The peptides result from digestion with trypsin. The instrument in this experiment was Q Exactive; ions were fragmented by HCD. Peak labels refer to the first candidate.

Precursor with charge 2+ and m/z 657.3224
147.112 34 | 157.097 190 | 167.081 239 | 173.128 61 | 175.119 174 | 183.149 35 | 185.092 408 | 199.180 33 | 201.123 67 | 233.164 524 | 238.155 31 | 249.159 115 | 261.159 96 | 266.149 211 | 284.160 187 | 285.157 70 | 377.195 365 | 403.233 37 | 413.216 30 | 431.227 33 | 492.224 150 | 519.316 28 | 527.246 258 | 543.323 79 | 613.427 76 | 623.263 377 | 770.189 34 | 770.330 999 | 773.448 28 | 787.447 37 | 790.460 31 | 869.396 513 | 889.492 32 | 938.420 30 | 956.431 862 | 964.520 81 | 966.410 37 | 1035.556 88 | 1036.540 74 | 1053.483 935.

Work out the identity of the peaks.
175.119 = y1 +R, 377.195 = y3 +AM, 492.224 = y4 +D, 623.263 = y5 +M, 770.330 = y6 +F, 869.396 = y7 +V, 956.431 = y8 +S, 1053.483 = y9 +P, 527.246 = y9^2+, 261.159 = b2 +FL, 938.420 = y8-18, 233.164 = a2, 157.097 = int. PS-28, 167.081 = int. PS-18, 185.092 = int. PS, 266.149 = int. PSV-18, 284.160 = int. PSV, 431.227 = int. PSVF

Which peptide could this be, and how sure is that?
FLPSVFMDAMR
Certainty: 0.99

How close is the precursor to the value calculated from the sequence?
The calculated m/z is 657.3227, so the error is -0.4 ppm.